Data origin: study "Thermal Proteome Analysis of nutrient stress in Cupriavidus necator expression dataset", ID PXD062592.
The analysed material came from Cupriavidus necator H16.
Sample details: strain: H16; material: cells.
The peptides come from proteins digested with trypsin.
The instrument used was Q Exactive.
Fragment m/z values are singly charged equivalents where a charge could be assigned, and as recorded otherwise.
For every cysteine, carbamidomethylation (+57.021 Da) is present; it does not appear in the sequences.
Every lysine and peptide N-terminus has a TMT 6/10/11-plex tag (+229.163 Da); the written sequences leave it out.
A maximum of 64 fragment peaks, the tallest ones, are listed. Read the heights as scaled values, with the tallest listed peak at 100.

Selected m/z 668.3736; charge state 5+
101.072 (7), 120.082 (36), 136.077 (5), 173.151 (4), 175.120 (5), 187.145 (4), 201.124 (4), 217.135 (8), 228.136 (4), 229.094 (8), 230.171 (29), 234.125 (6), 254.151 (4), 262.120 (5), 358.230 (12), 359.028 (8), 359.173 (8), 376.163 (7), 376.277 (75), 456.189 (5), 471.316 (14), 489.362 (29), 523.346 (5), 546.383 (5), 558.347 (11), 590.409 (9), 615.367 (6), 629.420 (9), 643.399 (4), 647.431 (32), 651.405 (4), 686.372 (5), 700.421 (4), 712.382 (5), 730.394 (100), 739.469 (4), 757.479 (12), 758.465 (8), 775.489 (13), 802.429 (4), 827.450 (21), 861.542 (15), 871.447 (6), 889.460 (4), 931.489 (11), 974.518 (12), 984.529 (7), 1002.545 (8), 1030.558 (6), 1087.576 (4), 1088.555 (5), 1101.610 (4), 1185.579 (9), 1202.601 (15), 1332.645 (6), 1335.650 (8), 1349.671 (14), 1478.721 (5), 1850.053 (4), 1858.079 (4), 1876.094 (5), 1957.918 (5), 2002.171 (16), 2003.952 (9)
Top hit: QLSGDPFNNFISANDKGSLVQGTIK (prob. 0.99)
PTMs: only the fixed ones | Monoisotopic mass: 3336.8286 Da | Error: +0.9 ppm | Share of listed intensity explained: 74% | Bond coverage: 16 of 24 | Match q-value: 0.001 | From protein: 30S ribosomal protein S1 (rpsA, Q0KDH6) | Residues: 440-464 | Organism: Cupriavidus necator | Order not fixed by the main ion series: S12-V20
Annotated peaks: 101.072 immonium Q | 120.082 immonium F | 201.124 internal LS | 228.136 internal VQ | 229.094 internal NN | 230.171 intact tag | 234.125 internal FN-CO | 262.120 internal FN | 358.230 b1 | 359.173 internal PFN | 376.163 internal FNN | 376.277 y1 | 471.316 b2 | 489.362 y2 | 558.347 b3 | 590.409 y3 | 615.367 b4 | 629.420 y4-H2O | 647.431 y4 | 712.382 b5-H2O | 730.394 b5 | 757.479 y5-H2O | 758.465 y5-NH3 | 775.489 y5 | 827.450 b6 | 974.518 b7 | 1088.555 b8 | 1185.579 b9-NH3 | 1202.601 b9 | 1332.645 b10-NH3 | 1349.671 b10 | 1858.079 y14-H2O | 1876.094 y14